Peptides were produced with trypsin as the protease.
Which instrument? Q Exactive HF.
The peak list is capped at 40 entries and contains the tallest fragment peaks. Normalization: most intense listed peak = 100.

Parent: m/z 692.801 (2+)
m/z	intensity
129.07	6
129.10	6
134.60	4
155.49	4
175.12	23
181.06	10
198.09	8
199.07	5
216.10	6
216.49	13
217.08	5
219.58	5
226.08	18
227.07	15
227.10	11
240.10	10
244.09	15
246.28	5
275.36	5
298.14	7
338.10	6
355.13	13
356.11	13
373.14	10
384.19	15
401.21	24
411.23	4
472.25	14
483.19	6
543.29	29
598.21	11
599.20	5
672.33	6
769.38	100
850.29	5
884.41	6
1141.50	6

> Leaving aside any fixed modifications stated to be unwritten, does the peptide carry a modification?
None to report.

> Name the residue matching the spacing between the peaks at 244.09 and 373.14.
gap=129.05; residue=glutamate (E); residue mass=129.04

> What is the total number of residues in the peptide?
12 residues in total.

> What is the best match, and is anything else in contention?
QDEQDPEAAPER
Estimated confidence: high
Could also be: none in contention

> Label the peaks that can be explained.
y7 769.38, y5 543.29, y3 401.21, y1 175.12, b2-H2O 226.08, y3-NH3 384.19, b2-NH3 227.07, b2 244.09, y4 472.25, b3-NH3 356.11, b3-H2O 355.13, internal PE 227.10, b5-H2O 598.21, b3 373.14, internal PEA 298.14, a2 216.10, y8 884.41, y10 1141.50, b4-H2O 483.19, y6 672.33, b5-NH3 599.20

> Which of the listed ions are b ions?
b2 and b3.